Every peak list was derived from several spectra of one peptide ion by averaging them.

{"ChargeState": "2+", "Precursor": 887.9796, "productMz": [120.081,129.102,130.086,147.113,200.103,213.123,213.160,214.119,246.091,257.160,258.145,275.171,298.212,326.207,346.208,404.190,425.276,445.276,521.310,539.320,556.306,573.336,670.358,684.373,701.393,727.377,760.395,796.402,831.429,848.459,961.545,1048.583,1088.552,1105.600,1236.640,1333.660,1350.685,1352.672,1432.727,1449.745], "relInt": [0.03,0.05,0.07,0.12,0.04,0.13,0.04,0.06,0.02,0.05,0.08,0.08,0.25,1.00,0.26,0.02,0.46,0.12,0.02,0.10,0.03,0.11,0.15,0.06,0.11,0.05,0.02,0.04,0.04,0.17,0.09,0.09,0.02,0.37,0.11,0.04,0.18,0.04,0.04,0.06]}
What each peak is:
- 120.081: immonium F
- 129.102: y1-H2O
- 130.086: y1-NH3
- 147.113: y1
- 200.103: int AQ
- 213.123: b2
- 213.160: int IV
- 214.119: int VN
- 246.091: int NM
- 257.160: y2-H2O
- 258.145: y2-NH3
- 275.171: y2
- 298.212: a3
- 326.207: b3
- 346.208: y3
- 404.190: int FQQ
- 425.276: b4
- 445.276: y4
- 521.310: b5-H2O
- 539.320: b5
- 556.306: y5-NH3
- 573.336: y5
- 670.358: b6
- 684.373: y6-NH3
- 701.393: y6
- 727.377: b7
- 796.402: b8-H2O
- 831.429: y7-NH3
- 848.459: y7
- 961.545: y8
- 1048.583: y9
- 1105.600: y10
- 1236.640: y11
- 1333.660: y12-NH3
- 1350.685: y12
- 1432.727: y13-NH3
- 1449.745: y13
Candidate peptides:
* [+27.9949]-IAIVNMGSLFQQVAQK | 0.99
Modifications: formylation on the N-terminus | Elemental formula: C79H131N21O23S | Monoisotopic mass: 1773.9447 Da | Matched intensity: 98% | Bonds covered: 14 of 15 | Organism: Escherichia coli

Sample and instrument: Sample organism: Escherichia coli. Ion dissociation was performed by HCD.